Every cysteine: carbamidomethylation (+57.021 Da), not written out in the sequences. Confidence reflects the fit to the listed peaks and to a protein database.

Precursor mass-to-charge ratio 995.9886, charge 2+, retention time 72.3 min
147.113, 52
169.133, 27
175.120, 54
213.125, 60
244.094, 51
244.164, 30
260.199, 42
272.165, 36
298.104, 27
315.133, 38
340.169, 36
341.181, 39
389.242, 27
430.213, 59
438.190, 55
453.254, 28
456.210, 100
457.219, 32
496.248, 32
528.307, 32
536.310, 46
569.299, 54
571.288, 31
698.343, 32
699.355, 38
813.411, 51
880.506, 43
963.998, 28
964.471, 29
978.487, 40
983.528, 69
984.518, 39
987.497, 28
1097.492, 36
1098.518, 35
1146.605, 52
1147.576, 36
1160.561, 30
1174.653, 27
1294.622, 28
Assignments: 147.113: y1; 213.125: b2; 244.094: int QD; 260.199: y2; 315.133: int AQD; 341.181: b3; 389.242: y3; 438.190: b4-H2O; 456.210: b4; 536.310: y4; 569.299: b5; 698.343: b6; 813.411: y6; 983.528: y8; 1146.605: y9
Plausible peptides: {"[Formyl]-IAQDLEM[Oxidation]YGINYFEIK": 0.90}
Modified residues: formylation on the N-terminus and oxidation on M7
Chemical formula: C91H135N19O29S
Calculated monoisotopic mass: 1989.9394 Da
Matched intensity: 47%
Bond coverage: 12 of 15
Source protein: Ezrin (EZR, P15311)
Location: 194-209
Protein's organism: Homo sapiens
Precursor neutral mass: 1989.963 Da
Residues the ladder does not order: I1-A2, G9-I10, N11-Y12

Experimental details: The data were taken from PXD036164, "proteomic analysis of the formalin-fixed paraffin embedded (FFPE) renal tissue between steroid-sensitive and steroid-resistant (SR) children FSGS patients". Organism(s): Homo sapiens. Experimental condition: material: kidney biopsy, formalin-fixed paraffin-embedded; clinical group: focal segmental glomerulosclerosis (children). The digestion used trypsin. The mass spectrometer used was Q Exactive HF, with HCD as the fragmentation method.